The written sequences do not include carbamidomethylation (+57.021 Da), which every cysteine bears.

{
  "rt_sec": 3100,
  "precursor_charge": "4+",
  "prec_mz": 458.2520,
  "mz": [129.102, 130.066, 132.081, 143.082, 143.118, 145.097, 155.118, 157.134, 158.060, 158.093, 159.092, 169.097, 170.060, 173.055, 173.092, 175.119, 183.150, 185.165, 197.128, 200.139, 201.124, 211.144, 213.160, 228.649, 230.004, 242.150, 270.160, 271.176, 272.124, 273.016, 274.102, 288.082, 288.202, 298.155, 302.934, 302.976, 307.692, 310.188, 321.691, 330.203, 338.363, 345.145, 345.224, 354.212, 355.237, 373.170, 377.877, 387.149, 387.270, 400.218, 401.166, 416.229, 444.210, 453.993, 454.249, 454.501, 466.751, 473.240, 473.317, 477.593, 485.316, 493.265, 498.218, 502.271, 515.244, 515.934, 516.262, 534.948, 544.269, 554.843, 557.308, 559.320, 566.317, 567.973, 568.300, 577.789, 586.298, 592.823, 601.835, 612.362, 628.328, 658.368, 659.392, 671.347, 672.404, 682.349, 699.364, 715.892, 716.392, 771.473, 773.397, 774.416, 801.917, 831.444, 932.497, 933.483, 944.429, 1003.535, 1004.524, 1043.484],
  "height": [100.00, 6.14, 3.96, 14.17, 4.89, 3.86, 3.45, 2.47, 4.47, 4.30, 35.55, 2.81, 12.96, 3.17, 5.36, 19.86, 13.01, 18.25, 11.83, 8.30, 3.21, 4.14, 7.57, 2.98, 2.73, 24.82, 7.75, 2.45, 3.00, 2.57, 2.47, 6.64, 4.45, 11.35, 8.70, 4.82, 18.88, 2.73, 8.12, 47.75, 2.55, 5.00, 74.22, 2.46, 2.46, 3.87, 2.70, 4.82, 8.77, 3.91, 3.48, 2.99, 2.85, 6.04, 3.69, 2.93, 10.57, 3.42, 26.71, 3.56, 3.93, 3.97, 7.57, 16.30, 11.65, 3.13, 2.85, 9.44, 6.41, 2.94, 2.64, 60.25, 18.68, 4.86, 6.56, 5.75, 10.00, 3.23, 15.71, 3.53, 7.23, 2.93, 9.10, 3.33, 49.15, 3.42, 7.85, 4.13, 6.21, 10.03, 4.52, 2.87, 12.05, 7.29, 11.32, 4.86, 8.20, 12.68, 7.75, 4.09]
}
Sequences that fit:
  KVGDDIAKATGDWKGLR (prob. 0.99)
Mods: none; Error: -0.4 ppm; Intensity explained: 50%; Source protein: Large ribosomal subunit protein uL11 (RPL12, P30050); Measured neutral mass: 1828.979 Da; Residues the ladder does not order: none
Matched peaks:
y3: 345.224
y5²⁺: 330.203
immonium W: 159.092
y4: 473.317
y1: 175.119
y10²⁺: 566.317
y9²⁺: 502.271
y11²⁺: 601.835
y9: 1003.535
y15²⁺: 801.917
b5: 515.244
y8: 932.497
y8²⁺: 466.751
b12²⁺: 586.298
y15³⁺: 534.948
y5: 659.392
int AK: 200.139
y5-NH3²⁺: 321.691
b7: 699.364
b5-NH3: 498.218
y7: 831.444
b6: 628.328
int GDD: 288.082
y13²⁺ M+1: 716.392
p-NH3⁴⁺: 453.993
b12-NH3²⁺: 577.789
int AT: 173.092
y16³⁺: 567.973
int VGDD: 387.149
y14²⁺: 773.397
y2: 288.202
y1-NH3: 158.093
b2-NH3: 211.144
y13²⁺: 715.892
y9-H2O²⁺: 493.265
b4: 400.218
int AT-CO: 145.097
y13³⁺: 477.593
int GDDI: 401.166
b7-NH3: 682.349
y11-H2O²⁺: 592.823
int GD: 173.055
y14³⁺: 515.934
int VGD: 272.124
y7²⁺: 416.229
y4-NH3²⁺: 228.649
y12²⁺: 658.368
y6: 774.416
y10³⁺: 377.877
y10-H2O²⁺: 557.308
int TGD: 274.102
y2-NH3: 271.176

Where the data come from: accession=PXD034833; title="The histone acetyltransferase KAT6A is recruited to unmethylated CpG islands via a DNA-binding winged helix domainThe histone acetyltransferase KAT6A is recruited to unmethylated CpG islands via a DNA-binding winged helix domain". The sample was sourced from Homo sapiens. Sample details: strain: HEK293; material: cells; extract: FLAG immunoprecipitation. The peptides result from digestion with trypsin. Note that the data were acquired on Q Exactive HF with HCD fragmentation.